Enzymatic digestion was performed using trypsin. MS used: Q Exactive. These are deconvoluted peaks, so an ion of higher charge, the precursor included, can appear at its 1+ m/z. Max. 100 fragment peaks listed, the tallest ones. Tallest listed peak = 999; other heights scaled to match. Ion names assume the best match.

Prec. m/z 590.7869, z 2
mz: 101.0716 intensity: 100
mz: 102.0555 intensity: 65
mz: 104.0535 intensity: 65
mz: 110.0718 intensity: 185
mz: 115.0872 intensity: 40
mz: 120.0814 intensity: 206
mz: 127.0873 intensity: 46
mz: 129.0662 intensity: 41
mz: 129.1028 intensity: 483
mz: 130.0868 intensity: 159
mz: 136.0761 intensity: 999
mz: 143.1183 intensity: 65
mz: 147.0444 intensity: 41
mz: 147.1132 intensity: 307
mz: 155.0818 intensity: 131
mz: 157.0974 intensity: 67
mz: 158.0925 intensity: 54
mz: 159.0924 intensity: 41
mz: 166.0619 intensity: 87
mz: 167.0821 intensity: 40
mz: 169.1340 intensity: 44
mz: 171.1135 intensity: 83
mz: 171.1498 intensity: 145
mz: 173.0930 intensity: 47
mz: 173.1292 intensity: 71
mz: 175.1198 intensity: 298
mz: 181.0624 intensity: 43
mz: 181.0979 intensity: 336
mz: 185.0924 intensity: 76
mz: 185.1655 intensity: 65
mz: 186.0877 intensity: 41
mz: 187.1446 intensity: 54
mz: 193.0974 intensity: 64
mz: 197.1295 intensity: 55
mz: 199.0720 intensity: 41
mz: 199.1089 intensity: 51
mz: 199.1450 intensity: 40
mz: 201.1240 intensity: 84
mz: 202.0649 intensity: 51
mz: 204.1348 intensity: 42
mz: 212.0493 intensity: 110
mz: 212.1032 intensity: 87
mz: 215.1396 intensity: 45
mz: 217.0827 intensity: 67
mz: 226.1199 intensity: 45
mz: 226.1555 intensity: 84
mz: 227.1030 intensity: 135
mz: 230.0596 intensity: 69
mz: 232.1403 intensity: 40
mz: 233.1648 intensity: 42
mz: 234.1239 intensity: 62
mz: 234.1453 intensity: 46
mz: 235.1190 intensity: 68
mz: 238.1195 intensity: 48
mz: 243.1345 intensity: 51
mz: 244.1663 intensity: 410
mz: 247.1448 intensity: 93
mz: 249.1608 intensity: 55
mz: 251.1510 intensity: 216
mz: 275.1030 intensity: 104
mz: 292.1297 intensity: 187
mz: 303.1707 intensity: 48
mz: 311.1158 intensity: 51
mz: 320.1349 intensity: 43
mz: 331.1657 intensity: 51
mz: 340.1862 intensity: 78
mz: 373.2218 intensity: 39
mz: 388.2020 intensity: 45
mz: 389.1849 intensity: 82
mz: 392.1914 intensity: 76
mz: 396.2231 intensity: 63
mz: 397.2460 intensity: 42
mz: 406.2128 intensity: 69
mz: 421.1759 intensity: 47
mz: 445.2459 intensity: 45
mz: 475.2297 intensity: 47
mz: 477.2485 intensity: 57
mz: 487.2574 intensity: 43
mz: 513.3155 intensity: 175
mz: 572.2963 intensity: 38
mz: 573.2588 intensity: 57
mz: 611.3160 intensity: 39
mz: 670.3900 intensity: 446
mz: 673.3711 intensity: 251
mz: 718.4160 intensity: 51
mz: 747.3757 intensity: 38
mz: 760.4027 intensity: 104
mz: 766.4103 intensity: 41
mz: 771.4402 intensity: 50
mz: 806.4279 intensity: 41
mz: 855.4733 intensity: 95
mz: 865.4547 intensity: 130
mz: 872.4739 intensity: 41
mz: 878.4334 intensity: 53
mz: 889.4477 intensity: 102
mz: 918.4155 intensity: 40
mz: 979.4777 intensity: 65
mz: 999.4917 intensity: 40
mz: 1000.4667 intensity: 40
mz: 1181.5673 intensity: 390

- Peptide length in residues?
  10 residues in total.

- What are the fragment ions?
  101.07 [immonium Q] | 102.06 [immonium E] | 104.05 [immonium M] | 129.10 [y1-H2O] | 130.09 [y1-NH3] | 136.08 [immonium Y] | 147.11 [y1] | 275.10 [b2-NH3] | 292.13 [b2] | 388.20 [y3-H2O] | 389.18 [y3-NH3] | 396.22 [int(PGIQ)] | 406.21 [y3] | 421.18 [b3] | 673.37 [y6] | 760.40 [y7] | 889.45 [y8] | 999.49 [y9-H2O]

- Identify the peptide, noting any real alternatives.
  YQESPGIQMK
Probability: 99%

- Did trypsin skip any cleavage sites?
  Count: 0.

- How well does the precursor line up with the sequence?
  Theoretical m/z = 590.7870, thus error = -0.1 ppm.

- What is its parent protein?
  Probable ATP-dependent RNA helicase DDX20 (DDX20, Q9UHI6), residues 711 to 720.